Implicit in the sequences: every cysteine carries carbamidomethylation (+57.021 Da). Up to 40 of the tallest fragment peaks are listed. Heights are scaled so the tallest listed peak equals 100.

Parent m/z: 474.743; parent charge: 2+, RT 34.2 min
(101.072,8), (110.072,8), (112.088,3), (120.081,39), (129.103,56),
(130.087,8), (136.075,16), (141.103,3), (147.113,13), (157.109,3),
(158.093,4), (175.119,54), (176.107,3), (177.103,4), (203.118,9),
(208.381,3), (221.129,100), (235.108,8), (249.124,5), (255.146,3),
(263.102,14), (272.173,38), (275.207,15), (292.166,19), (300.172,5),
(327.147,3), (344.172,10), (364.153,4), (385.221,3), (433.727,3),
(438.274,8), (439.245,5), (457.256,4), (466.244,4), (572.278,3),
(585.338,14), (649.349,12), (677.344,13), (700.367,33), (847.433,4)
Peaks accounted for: 147.113 = y1 +K, 275.207 = y2 +K, 438.274 = y3 +Y, 585.338 = y4 +F, 700.367 = y5 +D, 847.433 = y6 +F, 249.124 = b2 +TF, 364.153 = b3 +D, 129.103 = y1-H2O, 130.087 = y1-NH3, 221.129 = a2, 235.108 = int FD-CO, 263.102 = int FD, 292.166 = int YK, 120.081 = imm F, 136.075 = imm Y
Top candidate: TFDFYKK (prob. 99%)
PTMs: none; Elemental formula: C47H65N9O12; Theoretical neutral mass: 947.4753 Da; Share of listed intensity explained: 63%; Bonds covered: 6 of 6; Protein: Large ribosomal subunit protein mL38 (MRPL38, Q96DV4); Location: 300-306; Stretches of unproven order: none

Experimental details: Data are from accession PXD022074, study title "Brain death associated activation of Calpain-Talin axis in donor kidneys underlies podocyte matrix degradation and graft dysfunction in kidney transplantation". The specimen is from Homo sapiens. Experimental condition: run type: fraction series; material: kidney cortex biopsy, pooled; fraction: gel slice 15. For digestion, trypsin was used. Which instrument? Q Exactive HF.